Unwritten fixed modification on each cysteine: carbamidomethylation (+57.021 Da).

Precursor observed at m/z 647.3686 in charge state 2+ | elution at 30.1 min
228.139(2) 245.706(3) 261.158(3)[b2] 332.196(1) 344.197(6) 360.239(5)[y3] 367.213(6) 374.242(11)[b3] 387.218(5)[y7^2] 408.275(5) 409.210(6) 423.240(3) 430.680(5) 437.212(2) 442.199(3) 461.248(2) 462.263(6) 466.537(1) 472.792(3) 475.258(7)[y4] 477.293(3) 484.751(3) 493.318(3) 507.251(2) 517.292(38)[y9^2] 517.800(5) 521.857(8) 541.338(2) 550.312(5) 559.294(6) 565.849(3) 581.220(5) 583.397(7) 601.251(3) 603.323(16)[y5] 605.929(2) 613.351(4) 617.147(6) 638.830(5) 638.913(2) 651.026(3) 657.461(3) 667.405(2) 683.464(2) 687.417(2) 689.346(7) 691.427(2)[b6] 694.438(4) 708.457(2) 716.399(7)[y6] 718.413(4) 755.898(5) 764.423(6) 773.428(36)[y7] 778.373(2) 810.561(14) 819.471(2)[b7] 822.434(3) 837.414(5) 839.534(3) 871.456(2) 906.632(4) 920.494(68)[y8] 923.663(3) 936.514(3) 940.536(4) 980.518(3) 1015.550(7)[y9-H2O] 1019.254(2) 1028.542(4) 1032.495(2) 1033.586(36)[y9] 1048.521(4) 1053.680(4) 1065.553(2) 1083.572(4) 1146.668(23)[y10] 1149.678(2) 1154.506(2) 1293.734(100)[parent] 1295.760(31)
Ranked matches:
- FLLFGIQDGKR, very strong, 99%
PTMs: none
Intensity explained: 57%
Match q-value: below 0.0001
Taxon: Homo sapiens
Residues the ladder does not order: G9-R11

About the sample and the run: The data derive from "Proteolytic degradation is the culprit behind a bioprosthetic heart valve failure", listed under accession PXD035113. The biological source of the sample is Homo sapiens. Protein digestion was performed with trypsin. The instrument in this experiment was maXis.